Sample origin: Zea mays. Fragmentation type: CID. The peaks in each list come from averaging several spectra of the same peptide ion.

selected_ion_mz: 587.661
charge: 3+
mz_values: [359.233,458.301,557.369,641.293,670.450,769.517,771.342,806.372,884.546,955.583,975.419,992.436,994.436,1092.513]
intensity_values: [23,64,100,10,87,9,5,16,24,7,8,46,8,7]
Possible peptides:
1. WIGNSTFADVLVVLAR - 0.90
Modifications: none
Molecular formula: C82H129N21O22
Marked peaks: y3 at 359.233; y4 at 458.301; y5 at 557.369; b6-H2O at 641.293; y6 at 670.450; y7 at 769.517; b7 at 806.372; y8 at 884.546; y9 at 955.583; b9-NH3 at 975.419; b9 at 992.436